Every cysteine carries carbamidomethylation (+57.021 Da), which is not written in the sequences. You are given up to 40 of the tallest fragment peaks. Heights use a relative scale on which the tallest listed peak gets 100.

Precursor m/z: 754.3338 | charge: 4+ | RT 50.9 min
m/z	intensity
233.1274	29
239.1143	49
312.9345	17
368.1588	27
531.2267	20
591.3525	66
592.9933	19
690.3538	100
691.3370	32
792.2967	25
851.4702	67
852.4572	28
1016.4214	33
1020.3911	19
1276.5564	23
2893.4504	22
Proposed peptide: THEYCTNNQPNNHSDHVDPYPYLAK
P(correct): 90%
Modifications: only the fixed ones
Formula: C130H184N38O44S
Calculated mass: 3013.3049 Da
Precursor mass error: +0.4 ppm
Matched intensity: 53%
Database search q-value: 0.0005
Source protein: Autolysin (lytA, P06653)
Position in protein: 132-156
Precursor neutral mass: 3013.306 Da
Peak identities: {"b2": 239.1143, "b3": 368.1588, "b4": 531.2267, "y5": 591.3525, "b6": 792.2967, "y7": 851.4702, "b17-17^2": 1016.4214, "b8": 1020.3911}

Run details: Taxon: Streptococcus pneumoniae TIGR4. The study checks for ribosomal protein bL27 and its N-terminal processing in purified 70S ribosomes of Streptococcus pneumoniae. Ribosomes from wild-type TIGR4 are compared with those from a TIGR4 mutant lacking the Prp protease, one run each. The sample: strain: TIGR4; material: purified 70S ribosome; genotype: wild type; extract: in-gel trypsin digest, three gel slices. Digested with trypsin. The peptides were measured on Q Exactive HF.